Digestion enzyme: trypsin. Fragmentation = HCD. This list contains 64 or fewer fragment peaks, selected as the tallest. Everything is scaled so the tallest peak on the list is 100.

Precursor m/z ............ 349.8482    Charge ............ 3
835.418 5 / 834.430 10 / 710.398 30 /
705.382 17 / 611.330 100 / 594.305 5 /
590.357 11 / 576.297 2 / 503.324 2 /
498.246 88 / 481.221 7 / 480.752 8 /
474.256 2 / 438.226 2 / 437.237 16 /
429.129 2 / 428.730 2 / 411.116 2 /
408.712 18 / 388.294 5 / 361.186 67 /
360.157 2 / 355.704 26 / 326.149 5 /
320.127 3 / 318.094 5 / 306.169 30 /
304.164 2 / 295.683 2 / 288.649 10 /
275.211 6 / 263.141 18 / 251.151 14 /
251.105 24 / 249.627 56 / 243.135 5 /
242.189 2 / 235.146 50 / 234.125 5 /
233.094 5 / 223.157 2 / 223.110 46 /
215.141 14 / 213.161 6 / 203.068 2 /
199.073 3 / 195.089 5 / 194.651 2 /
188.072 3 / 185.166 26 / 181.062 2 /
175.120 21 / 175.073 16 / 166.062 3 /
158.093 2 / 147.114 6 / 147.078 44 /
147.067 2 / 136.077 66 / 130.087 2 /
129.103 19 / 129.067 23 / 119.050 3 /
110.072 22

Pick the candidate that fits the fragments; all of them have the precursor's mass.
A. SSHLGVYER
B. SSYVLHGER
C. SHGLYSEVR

Choose B, SSYVLHGER.

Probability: 0.99
What each peak is: [(175.120, "y1 +R"), (304.164, "y2 +E"), (361.186, "y3 +G"), (498.246, "y4 +H"), (249.627, "y4^2"), (611.330, "y5 +L"), (306.169, "y5^2"), (710.398, "y6 +V"), (355.704, "y6^2"), (437.237, "y7^2 +Y"), (480.752, "y8^2 +S"), (175.073, "b2 +SS"), (158.093, "y1-NH3"), (481.221, "y4-NH3"), (594.305, "y5-NH3"), (320.127, "b3-H2O"), (147.078, "a2"), (185.166, "int VL-CO"), (195.089, "int HG"), (213.161, "int VL"), (223.110, "int SY-CO"), (223.157, "int LH-CO"), (233.094, "int SY-H2O"), (235.146, "int YV-CO"), (251.105, "int SY"), (251.151, "int LH"), (263.141, "int YV"), (110.072, "Imm-H"), (136.077, "Imm-Y")]